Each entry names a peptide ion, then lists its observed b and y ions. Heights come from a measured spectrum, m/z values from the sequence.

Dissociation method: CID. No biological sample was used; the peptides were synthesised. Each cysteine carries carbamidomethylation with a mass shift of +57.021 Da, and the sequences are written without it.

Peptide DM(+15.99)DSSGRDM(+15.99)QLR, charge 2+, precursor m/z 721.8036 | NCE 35
> (263.070,1%) "b2"
> (288.203,1%) "y2"
> (378.097,1%) "b3"
> (383.145,1%) "b7++"
> (416.262,1%) "y3"
> (417.716,1%) "y6++"
> (440.659,1%) "b8++"
> (446.227,2%) "y7++"
> (465.129,1%) "b4"
> (489.743,1%) "y8++"
> (533.259,67%) "y9++"
> (552.161,1%) "b5"
> (563.297,28%) "y4"
> (578.206,1%) "b10++"
> (590.772,7%) "y10++"
> (609.182,1%) "b6"
> (634.748,2%) "b11++"
> (664.290,100%) "y11++"
> (678.324,3%) "y5"
> (765.283,2%) "b7"
> (880.310,27%) "b8"
> (891.447,1%) "y7"
> (978.479,1%) "y8"
> (1027.346,1%) "b9"
> (1155.404,1%) "b10"
> (1268.488,3%) "b11"

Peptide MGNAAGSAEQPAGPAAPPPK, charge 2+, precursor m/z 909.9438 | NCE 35
> (303.112,1%) "b3"
> (341.218,10%) "y3"
> (374.149,1%) "b4"
> (438.271,87%) "y4"
> (445.186,4%) "b5"
> (502.208,2%) "b6"
> (509.308,7%) "y5"
> (580.309,2%) "y12++"
> (580.345,2%) "y6"
> (589.240,1%) "b7"
> (659.344,4%) "y14++"
> (660.277,2%) "b8"
> (677.398,14%) "y7"
> (734.420,27%) "y8"
> (758.891,1%) "y17++"
> (789.320,12%) "b9"
> (805.457,6%) "y9"
> (815.913,1%) "y18++"
> (844.424,4%) "y19++"
> (902.509,100%) "y10"
> (917.378,11%) "b10"
> (1014.431,5%) "b11"
> (1030.568,16%) "y11"
> (1085.468,12%) "b12"
> (1142.490,10%) "b13"
> (1159.611,21%) "y12"
> (1230.648,10%) "y13"
> (1239.542,1%) "b14"
> (1310.579,7%) "b15"
> (1317.680,10%) "y14"
> (1374.701,11%) "y15"
> (1381.616,96%) "b16"
> (1445.738,10%) "y16"
> (1478.669,4%) "b17"

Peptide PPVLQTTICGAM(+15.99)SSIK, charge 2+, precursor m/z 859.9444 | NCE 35
> (260.197,1%) "y2"
> (294.181,4%) "b3"
> (347.229,1%) "y3"
> (407.265,6%) "b4"
> (434.261,3%) "y4"
> (435.196,1%) "y8++"
> (535.324,9%) "b5"
> (542.262,4%) "y10++"
> (581.296,7%) "y5"
> (592.786,3%) "y11++"
> (636.372,5%) "b6"
> (652.333,2%) "y6"
> (656.815,3%) "y12++"
> (709.355,10%) "y7"
> (713.357,8%) "y13++"
> (737.419,49%) "b7"
> (811.418,7%) "y15++"
> (850.503,100%) "b8"
> (869.386,11%) "y8"
> (982.470,57%) "y9"
> (1010.534,3%) "b9"
> (1067.555,1%) "b10"
> (1083.517,7%) "y10"
> (1138.593,6%) "b11"
> (1184.565,11%) "y11"
> (1285.628,2%) "b12"
> (1312.624,5%) "y12"
> (1372.660,1%) "b13"
> (1425.708,5%) "y13"
> (1459.692,2%) "b14"
> (1524.776,1%) "y14"
> (1572.776,4%) "b15"
> (1621.829,1%) "y15"

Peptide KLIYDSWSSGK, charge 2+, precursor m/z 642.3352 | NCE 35
> (204.134,2%) "y2"
> (242.186,6%) "b2"
> (291.166,5%) "y3"
> (317.184,1%) "b5++"
> (326.158,1%) "y6++"
> (355.270,11%) "b3"
> (378.198,8%) "y4"
> (465.204,1%) "y8++"
> (497.256,1%) "b8++"
> (518.334,10%) "b4"
> (521.746,1%) "y9++"
> (564.278,6%) "y5"
> (569.282,1%) "b10++"
> (578.288,1%) "y10++"
> (633.361,57%) "b5"
> (651.310,32%) "y6"
> (720.393,2%) "b6"
> (766.337,33%) "y7"
> (906.472,6%) "b7"
> (929.400,85%) "y8"
> (993.504,5%) "b8"
> (1042.484,100%) "y9"
> (1080.536,5%) "b9"
> (1137.557,7%) "b10"
> (1155.568,72%) "y10"

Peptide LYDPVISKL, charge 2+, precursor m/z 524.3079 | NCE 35
> (260.197,4%) "y2"
> (277.155,29%) "b2"
> (280.194,1%) "y5++"
> (328.721,3%) "y6++"
> (347.229,14%) "y3"
> (386.234,6%) "y7++"
> (392.182,43%) "b3"
> (458.761,9%) "b8++"
> (460.313,7%) "y4"
> (467.766,2%) "y8++"
> (489.234,1%) "b4"
> (559.381,2%) "y5"
> (588.303,6%) "b5"
> (656.434,68%) "y6"
> (701.387,18%) "b6"
> (771.461,100%) "y7"
> (788.419,9%) "b7"
> (916.514,6%) "b8"
> (934.524,7%) "y8"

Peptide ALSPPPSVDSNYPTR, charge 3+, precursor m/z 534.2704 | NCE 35
> (175.119,1%) "y1"
> (185.128,7%) "b2"
> (187.113,1%) "y3++"
> (268.645,1%) "y4++"
> (272.160,4%) "b3"
> (276.167,1%) "y2"
> (325.666,1%) "y5++"
> (369.182,2%) "y6++"
> (369.213,2%) "b4"
> (373.219,15%) "y3"
> (426.696,3%) "y7++"
> (476.230,3%) "y8++"
> (536.283,2%) "y4"
> (563.319,1%) "b6"
> (568.273,2%) "y10++"
> (616.799,5%) "y11++"
> (650.326,7%) "y5"
> (650.351,7%) "b7"
> (665.325,23%) "y12++"
> (708.841,100%) "y13++"
> (737.358,2%) "y6"
> (749.419,2%) "b8"
> (765.383,1%) "y14++"
> (852.385,3%) "y7"
> (864.446,1%) "b9"
> (951.453,1%) "y8"
> (951.478,1%) "b10"
> (1038.485,1%) "y9"
> (1065.521,1%) "b11"
> (1228.584,1%) "b12"
> (1232.591,1%) "y11"

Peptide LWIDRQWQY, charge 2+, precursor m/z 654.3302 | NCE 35
> (182.081,1%) "y1"
> (300.171,19%) "b2"
> (310.140,6%) "y2"
> (406.724,1%) "b6++"
> (413.255,3%) "b3"
> (496.219,7%) "y3"
> (499.764,5%) "b7++"
> (504.749,3%) "y7++"
> (528.282,2%) "b4"
> (563.793,100%) "b8++"
> (597.788,4%) "y8++"
> (624.278,2%) "y4"
> (684.383,5%) "b5"
> (780.379,4%) "y5"
> (812.441,14%) "b6"
> (895.406,12%) "y6"
> (998.521,25%) "b7"
> (1008.490,29%) "y7"
> (1126.579,4%) "b8"
> (1194.569,1%) "y8"

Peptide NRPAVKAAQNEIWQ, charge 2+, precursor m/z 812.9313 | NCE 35
> (271.151,34%) "b2"
> (333.156,8%) "y2"
> (368.204,2%) "b3"
> (369.224,2%) "b7++"
> (404.743,3%) "b8++"
> (439.241,19%) "b4"
> (446.240,3%) "y3"
> (525.794,10%) "b10++"
> (538.310,100%) "b5"
> (544.280,3%) "y9++"
> (575.282,3%) "y4"
> (590.315,17%) "b11++"
> (629.333,15%) "y11++"
> (646.857,56%) "b12++"
> (666.405,64%) "b6"
> (677.859,2%) "y12++"
> (737.442,43%) "b7"
> (739.897,97%) "b13++"
> (808.479,1%) "b8"
> (817.384,1%) "y6"
> (888.421,4%) "y7"
> (936.537,33%) "b9"
> (959.458,5%) "y8"
> (1050.580,15%) "b10"
> (1087.553,19%) "y9"
> (1179.623,25%) "b11"
> (1186.621,3%) "y10"
> (1257.659,1%) "y11"
> (1292.707,50%) "b12"
> (1354.711,24%) "y12"
> (1478.786,3%) "b13"
> (1510.812,1%) "y13"

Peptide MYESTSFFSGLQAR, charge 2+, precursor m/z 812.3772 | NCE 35
> (246.156,7%) "y2"
> (295.111,11%) "b2"
> (374.215,30%) "y3"
> (424.154,20%) "b3"
> (463.248,1%) "y8++"
> (487.299,14%) "y4"
> (506.764,1%) "y9++"
> (511.186,12%) "b4"
> (544.320,64%) "y5"
> (557.288,1%) "y10++"
> (600.804,1%) "y11++"
> (612.233,9%) "b5"
> (631.352,87%) "y6"
> (665.325,20%) "y12++"
> (699.265,11%) "b6"
> (746.857,9%) "y13++"
> (778.421,100%) "y7"
> (846.334,11%) "b7"
> (925.489,62%) "y8"
> (993.402,13%) "b8"
> (1012.521,69%) "y9"
> (1080.434,13%) "b9"
> (1113.569,22%) "y10"
> (1137.456,5%) "b10"
> (1200.601,37%) "y11"
> (1250.540,16%) "b11"
> (1329.643,18%) "y12"
> (1378.598,13%) "b12"
> (1449.635,7%) "b13"
> (1492.707,1%) "y13"